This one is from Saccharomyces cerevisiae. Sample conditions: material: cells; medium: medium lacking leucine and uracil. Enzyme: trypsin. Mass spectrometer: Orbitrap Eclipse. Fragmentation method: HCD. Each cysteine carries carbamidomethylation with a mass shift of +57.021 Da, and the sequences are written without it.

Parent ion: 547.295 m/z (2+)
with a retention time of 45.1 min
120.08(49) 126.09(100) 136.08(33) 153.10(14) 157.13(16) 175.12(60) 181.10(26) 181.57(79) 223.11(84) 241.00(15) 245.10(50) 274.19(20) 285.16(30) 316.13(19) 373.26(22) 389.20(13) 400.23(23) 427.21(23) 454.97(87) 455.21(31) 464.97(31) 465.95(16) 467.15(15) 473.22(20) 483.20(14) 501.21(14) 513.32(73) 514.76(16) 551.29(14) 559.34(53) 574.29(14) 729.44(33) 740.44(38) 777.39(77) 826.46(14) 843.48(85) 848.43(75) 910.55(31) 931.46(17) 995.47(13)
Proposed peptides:
#1 SYNK(ac)WVVR, firm, 99%
PTMs: acetylation on K4; Backbone bonds with an ion: 6 of 7; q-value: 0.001; Protein: Membrane-bound O-acyltransferase GUP1 (GUP1, P53154); Protein's organism: Saccharomyces cerevisiae
Peak identities:
K(ac)-NH3 immonium: 126.09
Y immonium: 136.08
y1: 175.12
a2: 223.11
y2: 274.19
y3: 373.26
y4: 559.34
y5: 729.44
y6-NH3: 826.46
y6: 843.48